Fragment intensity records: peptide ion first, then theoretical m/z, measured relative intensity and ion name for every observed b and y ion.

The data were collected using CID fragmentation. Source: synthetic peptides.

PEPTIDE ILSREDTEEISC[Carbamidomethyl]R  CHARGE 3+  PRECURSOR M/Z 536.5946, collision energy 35
168.078; 1 (y2++)
175.119; 3 (y1)
211.594; 1 (y3++)
227.175; 13 (b2)
235.658; 1 (b4++)
268.136; 8 (y4++)
300.179; 1 (b5++)
332.658; 4 (y5++)
335.150; 12 (y2)
357.693; 2 (b6++)
397.179; 2 (y6++)
408.217; 3 (b7++)
422.182; 89 (y3)
447.703; 3 (y7++)
470.309; 2 (b4)
472.738; 26 (b8++)
505.216; 2 (y8++)
569.738; 1 (y9++)
593.801; 39 (b10++)
599.351; 2 (b5)
637.317; 8 (b11++)
647.788; 2 (y10++)
664.308; 36 (y5)
691.304; 100 (y11++)
714.378; 5 (b6)
717.332; 1 (b12++)
747.846; 16 (y12++)
793.351; 4 (y6)
815.426; 8 (b7)
894.399; 1 (y7)
944.468; 12 (b8)
1009.425; 1 (y8)
1073.511; 20 (b9)
1138.468; 1 (y9)
1186.595; 1 (b10)
1273.627; 1 (b11)

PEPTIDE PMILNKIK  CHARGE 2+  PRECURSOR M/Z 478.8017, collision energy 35
147.113; 4 (y1)
229.101; 44 (b2)
260.197; 5 (y2)
342.185; 20 (b3)
349.207; 1 (b6++)
364.755; 2 (y6++)
388.292; 3 (y3)
405.749; 3 (b7++)
430.275; 12 (y7++)
455.269; 7 (b4)
502.335; 17 (y4)
569.312; 3 (b5)
615.419; 47 (y5)
697.407; 10 (b6)
728.503; 100 (y6)
810.491; 27 (b7)
859.543; 18 (y7)

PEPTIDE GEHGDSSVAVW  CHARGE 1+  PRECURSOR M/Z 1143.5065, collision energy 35
324.130; 1 (b3)
381.152; 1 (b4)
496.179; 2 (b5)
561.303; 1 (y5)
583.211; 4 (b6)
648.335; 1 (y6)
670.243; 2 (b7)
763.362; 1 (y7)
769.311; 10 (b8)
820.384; 1 (y8)
840.348; 30 (b9)
939.417; 100 (b10)
957.442; 7 (y9)
1086.485; 1 (y10)

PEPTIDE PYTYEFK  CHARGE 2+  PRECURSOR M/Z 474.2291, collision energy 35
147.113; 2 (y1)
261.123; 20 (b2)
293.647; 1 (y4++)
294.181; 53 (y2)
344.171; 3 (y5++)
362.171; 8 (b3)
423.224; 2 (y3)
425.703; 1 (y6++)
525.234; 2 (b4)
586.287; 11 (y4)
654.277; 32 (b5)
687.335; 100 (y5)
801.345; 4 (b6)
850.398; 32 (y6)